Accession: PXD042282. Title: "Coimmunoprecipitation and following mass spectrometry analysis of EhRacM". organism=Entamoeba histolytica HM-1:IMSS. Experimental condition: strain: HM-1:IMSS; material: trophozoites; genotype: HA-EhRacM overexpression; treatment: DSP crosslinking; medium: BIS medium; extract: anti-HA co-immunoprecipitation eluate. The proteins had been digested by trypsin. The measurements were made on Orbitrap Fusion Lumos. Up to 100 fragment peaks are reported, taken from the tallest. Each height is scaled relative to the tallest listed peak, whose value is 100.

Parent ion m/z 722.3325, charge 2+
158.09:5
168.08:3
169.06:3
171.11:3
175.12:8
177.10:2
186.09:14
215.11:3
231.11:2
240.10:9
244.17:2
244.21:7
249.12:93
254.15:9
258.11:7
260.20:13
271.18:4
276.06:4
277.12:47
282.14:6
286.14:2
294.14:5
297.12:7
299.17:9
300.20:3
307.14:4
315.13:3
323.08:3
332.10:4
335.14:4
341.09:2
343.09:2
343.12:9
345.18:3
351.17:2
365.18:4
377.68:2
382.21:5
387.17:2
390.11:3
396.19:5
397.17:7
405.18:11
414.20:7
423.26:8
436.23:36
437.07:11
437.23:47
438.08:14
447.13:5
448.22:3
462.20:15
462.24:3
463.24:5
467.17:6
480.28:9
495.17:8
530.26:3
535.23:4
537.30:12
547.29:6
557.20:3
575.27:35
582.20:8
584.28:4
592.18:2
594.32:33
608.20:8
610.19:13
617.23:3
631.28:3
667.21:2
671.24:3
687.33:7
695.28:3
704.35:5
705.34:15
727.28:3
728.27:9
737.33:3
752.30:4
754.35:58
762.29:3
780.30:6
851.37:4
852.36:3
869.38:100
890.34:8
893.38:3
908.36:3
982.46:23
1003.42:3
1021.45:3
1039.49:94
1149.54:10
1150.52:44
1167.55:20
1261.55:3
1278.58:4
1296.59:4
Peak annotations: 260.20 = y2 +IK, 423.26 = y3 +Y, 480.28 = y4 +G, 537.30 = y5 +G, 594.32 = y6 +G, 754.35 = y7 +C(+57.02), 377.68 = y7(2+), 869.38 = y8 +D, 982.46 = y9 +I, 1039.49 = y10 +G, 1167.55 = y11 +Q, 584.28 = y11(2+), 1296.59 = y12 +E, 277.12 = b2 +FE, 405.18 = b3 +Q, 462.20 = b4 +G, 737.33 = y7-NH3, 851.37 = y8-H2O, 852.36 = y8-NH3, 1149.54 = y11-H2O, 1150.52 = y11-NH3, 1278.58 = y12-H2O, 387.17 = b3-H2O, 249.12 = a2, 158.09 = int. QG-CO, 171.11 = int. GI, 186.09 = int. QG, 240.10 = int. EQ-H2O, 258.11 = int. EQ, 276.06 = int. DC(+57.02), 286.14 = int. GID, 297.12 = int. EQG-H2O, 299.17 = int. QGI, 315.13 = int. EQG, 332.10 = int. C(+57.02)GGG, 335.14 = int. GGGY, 390.11 = int. DC(+57.02)GG, 414.20 = int. QGID
Call: FEQGIDC(+57.02)GGGYIK
Confidence: 99%
Formula: C63H94N16O21S
Precursor error: +0.3 ppm
Intensity explained: 63%
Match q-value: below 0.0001
Neutral mass: 1442.650 Da